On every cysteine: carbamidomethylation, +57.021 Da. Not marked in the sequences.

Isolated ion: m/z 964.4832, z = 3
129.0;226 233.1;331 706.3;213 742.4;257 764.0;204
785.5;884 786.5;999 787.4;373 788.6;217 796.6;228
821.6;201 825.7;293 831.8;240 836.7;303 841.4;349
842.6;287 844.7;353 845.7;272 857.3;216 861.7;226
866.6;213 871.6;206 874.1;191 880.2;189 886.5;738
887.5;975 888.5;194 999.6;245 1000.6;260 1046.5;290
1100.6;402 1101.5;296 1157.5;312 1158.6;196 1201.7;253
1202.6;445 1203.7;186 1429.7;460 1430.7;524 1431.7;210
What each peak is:
786.5 → y7
887.5 → y8
1000.6 → y9
1202.6 → y11
742.4 → b6
841.4 → b7
1429.7 → b13
764.0 → b14^2+
706.3 → b13-18^2+
836.7 → b15-18^2+
787.4 → y7 13C
888.5 → y8 13C
1203.7 → y11 13C
Leading candidate: IVQTYHVNMAGTNPYTTITPQEIN(+0.98)GK
Match confidence: 45%
Other contenders: IVQTYHVNMAGTNPYTTITPQEINGK at M+1, 15%; IVQTYHVNMAGTN(+0.98)PYTTITPQEINGK, 10%; IVQTYHVN(+0.98)MAGTNPYTTITPQEINGK, 5%; something else, 25%

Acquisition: Sample: Homo sapiens. Proteins were proteolysed with trypsin. Precursors were fragmented using HCD; instrument: Orbitrap Eclipse. Expect fragment mass errors of up to 0.5 m/z.